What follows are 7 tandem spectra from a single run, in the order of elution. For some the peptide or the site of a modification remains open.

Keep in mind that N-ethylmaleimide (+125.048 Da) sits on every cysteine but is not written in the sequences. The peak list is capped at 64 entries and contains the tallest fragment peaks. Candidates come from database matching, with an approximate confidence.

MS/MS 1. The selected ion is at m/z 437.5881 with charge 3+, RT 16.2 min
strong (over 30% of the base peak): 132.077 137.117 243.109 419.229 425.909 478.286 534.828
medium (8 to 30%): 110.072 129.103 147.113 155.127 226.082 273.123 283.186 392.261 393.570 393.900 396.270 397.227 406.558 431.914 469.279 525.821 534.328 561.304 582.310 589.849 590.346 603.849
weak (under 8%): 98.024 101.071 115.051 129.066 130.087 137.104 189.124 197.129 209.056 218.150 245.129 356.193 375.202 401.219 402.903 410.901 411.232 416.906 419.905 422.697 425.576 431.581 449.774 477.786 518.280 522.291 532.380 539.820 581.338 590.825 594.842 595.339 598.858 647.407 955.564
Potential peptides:
#1 NQIGDK(+8.01)DK(+8.01)LGAK(+8.01) (prob. 0.99)
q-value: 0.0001
Fragment matches: 534.828 [y10++], 478.286 [y9++], 243.109 [b2], 137.117 [y1-H2O], 590.346 [y11-NH3++], 226.082 [b2-NH3], 155.127 [y1], 392.261 [y7++], 431.914 [parent-NH3+++], 283.186 [y3], 589.849 [y11-H2O++], 525.821 [y10-H2O++], 396.270 [y4], 469.279 [y9-H2O++], 647.407 [y6], 955.564 [y9], 532.380 [y5], 598.858 [y11++], 356.193 [b3], 449.774 [y8++], 101.071 [imm Q], 431.581 [parent-H2O+++], 129.066 [int(GA)]

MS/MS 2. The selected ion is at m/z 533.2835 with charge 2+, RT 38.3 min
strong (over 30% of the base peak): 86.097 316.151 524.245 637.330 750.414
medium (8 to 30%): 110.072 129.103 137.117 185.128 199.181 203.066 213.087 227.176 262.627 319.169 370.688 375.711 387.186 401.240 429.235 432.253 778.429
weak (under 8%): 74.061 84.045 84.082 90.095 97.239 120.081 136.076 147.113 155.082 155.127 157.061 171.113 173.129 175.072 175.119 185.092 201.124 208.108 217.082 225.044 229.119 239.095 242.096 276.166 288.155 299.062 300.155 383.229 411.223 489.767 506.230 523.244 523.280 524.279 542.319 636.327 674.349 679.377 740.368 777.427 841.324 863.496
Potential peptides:
#1 SDLLLHSDR(+10.01) (prob. 0.99)
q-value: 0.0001
Fragment matches: 86.097 [imm L/I], 316.151 [b3], 524.245 [y4], 637.330 [y5], 750.414 [y6], 432.253 [y7++], 185.128 [y1], 387.186 [y3], 429.235 [b4], 375.711 [y6++], 199.181 [int(LL-CO)], 319.169 [y5++], 203.066 [b2], 262.627 [y4++], 110.072 [imm H], 227.176 [int(LL)], 401.240 [a4], 524.279 [parent-H2O++], 863.496 [y7], 288.155 [a3], 489.767 [y8++], 175.072 [a2], 679.377 [b6], 542.319 [b5], 506.230 [y4-H2O], 300.155 [y2], 201.124 [int(DL-CO)], 411.223 [b4-H2O], 229.119 [int(DL)]

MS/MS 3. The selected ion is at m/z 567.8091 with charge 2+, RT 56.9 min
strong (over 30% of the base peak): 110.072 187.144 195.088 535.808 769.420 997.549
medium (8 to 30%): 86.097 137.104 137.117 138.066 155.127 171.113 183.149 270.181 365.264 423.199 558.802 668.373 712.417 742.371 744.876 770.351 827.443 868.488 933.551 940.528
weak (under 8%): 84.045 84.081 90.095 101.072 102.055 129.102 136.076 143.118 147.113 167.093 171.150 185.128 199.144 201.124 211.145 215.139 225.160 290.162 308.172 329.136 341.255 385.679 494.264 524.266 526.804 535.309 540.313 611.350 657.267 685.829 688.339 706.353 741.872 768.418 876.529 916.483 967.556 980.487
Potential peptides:
#1 HGLDSM(+15.99)LPIK(+8.01) (prob. 0.99)
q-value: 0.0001
Fragment matches: 110.072 [imm H], 535.808 [parent-CH4SO++], 195.088 [b2], 997.549 [y9], 86.097 [imm L/I], 365.264 [y3], 155.127 [y1], 770.351 [b7], 171.113 [int(GL)], 558.802 [parent-H2O++], 940.528 [y8], 137.117 [y1-H2O], 933.551 [y9-CH4SO], 183.149 [int(LP-CO)], 423.199 [b4], 827.443 [y7], 712.417 [y6], 657.267 [b6], 706.353 [b7-CH4SO], 143.118 [int(GL-CO)], 308.172 [b3], 980.487 [b9], 290.162 [b3-H2O], 211.145 [int(LP)], 385.679 [b7++], 876.529 [y8-CH4SO], 329.136 [b6++], 167.093 [a2]

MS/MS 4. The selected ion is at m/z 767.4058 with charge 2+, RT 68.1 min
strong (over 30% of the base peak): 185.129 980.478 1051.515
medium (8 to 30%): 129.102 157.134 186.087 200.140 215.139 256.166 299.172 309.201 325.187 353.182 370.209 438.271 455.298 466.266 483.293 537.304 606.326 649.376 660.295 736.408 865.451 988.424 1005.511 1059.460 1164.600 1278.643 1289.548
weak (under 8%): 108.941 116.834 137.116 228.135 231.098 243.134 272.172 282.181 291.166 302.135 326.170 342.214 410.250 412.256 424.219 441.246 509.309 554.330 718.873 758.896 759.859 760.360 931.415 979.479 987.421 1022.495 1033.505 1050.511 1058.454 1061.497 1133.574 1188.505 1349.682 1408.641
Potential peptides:
#1 ALANLADESPAATGPK(+8.01) (prob. 0.99)
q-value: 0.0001
Fragment matches: 1051.515 [y11], 980.478 [y10], 185.129 [b2], 370.209 [b4], 649.376 [y7], 736.408 [y8], 299.172 [int(LAN)], 865.451 [y9], 483.293 [b5], 1164.600 [y12], 466.266 [b5-NH3], 353.182 [b4-NH3], 157.134 [a2], 186.087 [int(AN)], 455.298 [a5], 256.166 [b3], 1278.643 [y13], 200.140 [int(NL-CO)], 537.304 [b6-NH3], 309.201 [y3], 228.135 [int(NL)], 424.219 [y9-H2O++], 758.896 [parent-NH3++], 410.250 [y4], 1349.682 [y14], 412.256 [int(LANL)], 1033.505 [y11-H2O], 554.330 [b6], 342.214 [a4], 137.116 [y1-H2O]

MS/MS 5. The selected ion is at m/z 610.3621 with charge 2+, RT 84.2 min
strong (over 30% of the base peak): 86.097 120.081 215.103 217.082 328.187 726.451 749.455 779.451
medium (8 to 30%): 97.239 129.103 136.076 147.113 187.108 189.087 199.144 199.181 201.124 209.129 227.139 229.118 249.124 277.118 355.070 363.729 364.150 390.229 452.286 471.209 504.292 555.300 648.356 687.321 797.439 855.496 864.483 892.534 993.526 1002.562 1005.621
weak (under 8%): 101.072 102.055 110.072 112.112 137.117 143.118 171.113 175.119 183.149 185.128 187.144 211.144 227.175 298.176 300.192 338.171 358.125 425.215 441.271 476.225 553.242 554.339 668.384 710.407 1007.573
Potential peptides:
#1 DVIIPQAQSK(+8.01)L (prob. 0.55)
Fragment matches: 86.097 [imm L/I], 779.451 [y7], 328.187 [b3], 215.103 [b2], 187.108 [a2], 390.229 [y7++], 892.534 [y8], 648.356 [int(PQAQSK(+8.01))], 452.286 [int(IIPQ)], 1005.621 [y9], 101.072 [imm Q], 425.215 [int(PQAQ)], 554.339 [y5], 441.271 [b4], 300.192 [a3]

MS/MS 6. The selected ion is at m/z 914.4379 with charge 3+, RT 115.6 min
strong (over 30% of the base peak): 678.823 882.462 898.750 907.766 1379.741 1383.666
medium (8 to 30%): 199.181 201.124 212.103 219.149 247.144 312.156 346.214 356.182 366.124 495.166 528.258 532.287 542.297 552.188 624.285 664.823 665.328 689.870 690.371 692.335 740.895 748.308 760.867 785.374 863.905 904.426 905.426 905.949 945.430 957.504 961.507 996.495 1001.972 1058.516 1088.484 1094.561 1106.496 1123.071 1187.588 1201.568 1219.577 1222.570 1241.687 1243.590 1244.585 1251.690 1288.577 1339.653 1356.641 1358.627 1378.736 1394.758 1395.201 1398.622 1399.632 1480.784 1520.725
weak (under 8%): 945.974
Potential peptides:
#1 CHEGPVTGLSLHPTGDYLLSTSSDK at M+2 (prob. 0.99)
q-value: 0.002
Fragment matches: 1383.666 [y13], 678.823 [b12++], 907.766 [parent-H2O+++], 1219.577 [b11], 1123.071 [y22++], 692.335 [y13++], 495.166 [b3], 760.867 [y14++], 1201.568 [b11-H2O], 1356.641 [b12], 1094.561 [y21++], 1187.588 [y23++], 552.188 [b4], 748.308 [b6], 996.495 [y19++], 1001.972 [b18++], 366.124 [b2], 201.124 [int(VT)], 1058.516 [b19++], 1088.484 [b10-H2O], 624.285 [y6], 863.905 [b16++], 1106.496 [b10], 945.430 [b17++], 1520.725 [y14], 945.974 [y18++]

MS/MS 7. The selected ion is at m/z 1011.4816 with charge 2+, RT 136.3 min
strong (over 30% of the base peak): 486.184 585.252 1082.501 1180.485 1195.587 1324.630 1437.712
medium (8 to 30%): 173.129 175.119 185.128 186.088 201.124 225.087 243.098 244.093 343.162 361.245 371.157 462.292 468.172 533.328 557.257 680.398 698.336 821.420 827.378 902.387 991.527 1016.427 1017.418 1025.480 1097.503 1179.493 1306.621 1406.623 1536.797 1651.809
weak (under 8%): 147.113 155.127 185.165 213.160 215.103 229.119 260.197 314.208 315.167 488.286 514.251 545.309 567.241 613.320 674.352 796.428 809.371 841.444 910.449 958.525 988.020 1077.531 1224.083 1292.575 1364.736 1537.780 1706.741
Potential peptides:
#1 SLLDGQNIYNGCCTLR at M+2 (prob. 0.90)
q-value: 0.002
Fragment matches: 1179.493 [y8], 201.124 [b2], 173.129 [a2], 902.387 [y6], 1406.623 [y10], 175.119 [y1], 1016.427 [y7], 1292.575 [y9], 314.208 [b3], 841.444 [b8], 1706.741 [y13]

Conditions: Species: Drosophila melanogaster. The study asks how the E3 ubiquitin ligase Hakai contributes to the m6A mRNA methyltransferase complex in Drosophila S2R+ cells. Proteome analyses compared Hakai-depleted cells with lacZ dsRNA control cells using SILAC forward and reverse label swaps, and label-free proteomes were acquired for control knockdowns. Conditions of this sample: strain: S2R+; material: cells; silac mix: Hakai knockdown (heavy) vs lacZ control knockdown (light), forward. The proteins underwent trypsin digestion. The mass spectrometer used was Q Exactive Plus, with HCD as the fragmentation method.